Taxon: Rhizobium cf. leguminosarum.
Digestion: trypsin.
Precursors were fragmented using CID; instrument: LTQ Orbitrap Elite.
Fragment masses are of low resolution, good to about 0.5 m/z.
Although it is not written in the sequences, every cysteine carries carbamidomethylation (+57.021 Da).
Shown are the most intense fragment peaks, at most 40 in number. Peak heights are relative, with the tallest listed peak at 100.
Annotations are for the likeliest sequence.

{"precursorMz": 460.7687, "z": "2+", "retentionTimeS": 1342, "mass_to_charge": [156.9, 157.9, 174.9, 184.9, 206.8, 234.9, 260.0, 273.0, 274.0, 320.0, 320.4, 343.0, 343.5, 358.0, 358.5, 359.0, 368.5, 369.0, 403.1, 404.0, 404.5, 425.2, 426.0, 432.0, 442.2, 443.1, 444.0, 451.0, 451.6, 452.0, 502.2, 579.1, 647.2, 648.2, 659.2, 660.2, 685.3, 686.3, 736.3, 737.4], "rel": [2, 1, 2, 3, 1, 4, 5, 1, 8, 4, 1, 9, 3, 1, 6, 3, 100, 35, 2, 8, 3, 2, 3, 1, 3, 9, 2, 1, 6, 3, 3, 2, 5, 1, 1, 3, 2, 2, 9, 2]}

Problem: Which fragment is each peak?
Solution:
- y1 +R, 174.9
- y2 +V, 274.0
- y4 +VE, 502.2
- y5^2+ +H, 320.0
- y6 +P, 736.3
- y6^2+, 368.5
- b2 +IA, 184.9
- b6, 647.2
- prec-18^2+, 451.6
- b6 13C, 648.2
- y6 13C, 737.4

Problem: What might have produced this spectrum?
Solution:
* IAPHVEVR (0.99)